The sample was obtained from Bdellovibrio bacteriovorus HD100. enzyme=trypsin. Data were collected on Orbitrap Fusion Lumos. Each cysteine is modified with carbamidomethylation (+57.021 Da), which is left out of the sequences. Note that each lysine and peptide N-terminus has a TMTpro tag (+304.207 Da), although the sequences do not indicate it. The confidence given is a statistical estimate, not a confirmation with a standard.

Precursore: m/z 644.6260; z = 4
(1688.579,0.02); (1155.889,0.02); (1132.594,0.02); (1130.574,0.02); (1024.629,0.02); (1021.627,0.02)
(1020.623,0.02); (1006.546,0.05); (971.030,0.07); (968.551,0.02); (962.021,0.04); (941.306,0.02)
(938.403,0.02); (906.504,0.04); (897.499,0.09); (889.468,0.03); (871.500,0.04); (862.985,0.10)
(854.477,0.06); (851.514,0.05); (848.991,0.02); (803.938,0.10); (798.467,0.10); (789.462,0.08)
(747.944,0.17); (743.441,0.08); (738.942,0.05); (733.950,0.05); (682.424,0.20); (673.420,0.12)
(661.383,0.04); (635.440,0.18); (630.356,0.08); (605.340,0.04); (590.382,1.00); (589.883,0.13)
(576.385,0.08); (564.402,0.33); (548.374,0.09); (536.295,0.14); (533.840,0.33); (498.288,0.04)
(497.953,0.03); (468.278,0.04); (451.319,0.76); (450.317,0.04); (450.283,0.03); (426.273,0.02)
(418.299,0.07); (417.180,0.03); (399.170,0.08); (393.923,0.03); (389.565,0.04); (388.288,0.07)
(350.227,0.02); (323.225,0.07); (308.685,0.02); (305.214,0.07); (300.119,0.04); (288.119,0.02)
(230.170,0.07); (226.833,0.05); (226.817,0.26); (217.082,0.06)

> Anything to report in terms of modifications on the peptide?
No modification to report.

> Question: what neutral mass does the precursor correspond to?
The expression (m/z − 1.00728) × 4 evaluates to 2574.475 Da.

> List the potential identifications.
LSEKLPSMTESEAIK
ID confidence: confident

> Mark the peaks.
590.382 b5^2, 451.319 y1, 533.840 b4^2, 564.402 y2, 682.424 b7^2, 635.440 y3, 747.944 b8^2, 673.420 b7-H2O^2, 862.985 b10^2, 798.467 b9^2, 897.499 b11-H2O^2, 789.462 b9-H2O^2, 418.299 b1, 305.214 whole tag, 971.030 b12^2, 854.477 b10-NH3^2, 217.082 int SE, 851.514 y5, 738.942 b8-H2O^2, 1006.546 b13^2, 906.504 b11^2, 962.021 b12-H2O^2, 417.180 int PSMT, 288.119 int SEA

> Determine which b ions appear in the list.
b1, b4, b5, b7, b8, b9, b10, b11, b12 and b13.

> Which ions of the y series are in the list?
y1, y2, y3 and y5.

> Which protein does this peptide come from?
Putative arsenate reductase (Bd0355, Q6MQV1), residues 72 to 86.

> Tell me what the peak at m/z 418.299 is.
The ion b1 gives the peak at m/z 418.299; it corresponds to the first residue (L), charge 1+.